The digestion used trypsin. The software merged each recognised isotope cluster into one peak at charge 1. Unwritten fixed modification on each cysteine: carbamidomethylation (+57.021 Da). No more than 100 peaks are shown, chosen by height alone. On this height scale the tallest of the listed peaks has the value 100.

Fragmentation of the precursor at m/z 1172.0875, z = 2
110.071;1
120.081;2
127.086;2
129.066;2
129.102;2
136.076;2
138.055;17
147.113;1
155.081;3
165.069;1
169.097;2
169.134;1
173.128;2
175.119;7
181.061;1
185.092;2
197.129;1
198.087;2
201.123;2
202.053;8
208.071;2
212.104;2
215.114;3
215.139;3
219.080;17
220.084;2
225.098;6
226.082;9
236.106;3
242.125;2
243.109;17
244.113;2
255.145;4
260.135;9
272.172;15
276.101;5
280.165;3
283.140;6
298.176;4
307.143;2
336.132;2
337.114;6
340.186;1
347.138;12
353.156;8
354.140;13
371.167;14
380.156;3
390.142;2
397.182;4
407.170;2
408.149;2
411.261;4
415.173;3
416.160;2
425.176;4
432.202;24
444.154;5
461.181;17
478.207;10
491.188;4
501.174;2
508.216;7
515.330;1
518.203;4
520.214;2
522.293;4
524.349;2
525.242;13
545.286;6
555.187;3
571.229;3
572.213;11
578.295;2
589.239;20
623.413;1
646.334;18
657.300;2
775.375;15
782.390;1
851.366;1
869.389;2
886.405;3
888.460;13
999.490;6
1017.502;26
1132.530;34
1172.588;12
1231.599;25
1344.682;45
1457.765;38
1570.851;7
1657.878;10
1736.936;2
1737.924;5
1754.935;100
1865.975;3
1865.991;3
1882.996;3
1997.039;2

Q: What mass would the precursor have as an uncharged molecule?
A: The neutral mass is 2342.160 Da, from (m/z − 1.00728) × 2.

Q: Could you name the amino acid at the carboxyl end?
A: Arginine, written R.

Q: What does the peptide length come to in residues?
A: The peptide is 20 residues long.

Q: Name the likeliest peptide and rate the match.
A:
#1 AM(ox)QNQPSIILVDEIETICPR [near certain, 99%]

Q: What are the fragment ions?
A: y(1) +R (175.119), y(2) +P (272.172), y(3) +C (432.202), y(4) +I (545.286), y(5) +T (646.334), y(6) +E (775.375), y(7) +I (888.460), y(8) +E (1017.502), y(9) +D (1132.530), y(10) +V (1231.599), y(11) +L (1344.682), y(12) +I (1457.765), y(13) +I (1570.851), y(14) +S (1657.878), y(15) +P (1754.935), y(16) +Q (1882.996), y(17) +N (1997.039), b(2) +AM(ox) (219.080), b(3) +Q (347.138), b(4) +N (461.181), b(5) +Q (589.239), b(8) +PSI (886.405), b(9) +I (999.490), y(2)-NH3 (255.145), y(3)-NH3 (415.173), y(15)-H2O (1736.936), y(16)-NH3 (1865.975), b(2)-CH4SO (155.081), b(3)-CH4SO (283.140), b(4)-CH4SO (397.182), b(4)-NH3 (444.154), b(5)-CH4SO (525.242), b(5)-H2O (571.229), b(5)-NH3 (572.213), b(8)-NH3 (869.389), internal-SI-CO (173.128), internal-PS (185.092), internal-TI-H2O (197.129), internal-SI (201.123), internal-QN-CO (215.114), internal-TI (215.139), internal-QN (243.109), internal-M(ox)Q (276.101), internal-PSI-H2O (280.165), internal-PSI (298.176), internal-QNQ (371.167), internal-M(ox)QN (390.142), internal-PSII (411.261), internal-M(ox)QNQ (518.203), internal-PSIILV (623.413), b(2) 13C (220.084), internal-QN 13C (244.113)

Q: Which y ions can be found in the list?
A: y1, y2, y3, y4, y5, y6, y7, y8, y9, y10, y11, y12, y13, y14, y15, y16 and y17.

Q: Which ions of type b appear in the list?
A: b2, b3, b4, b5, b8 and b9.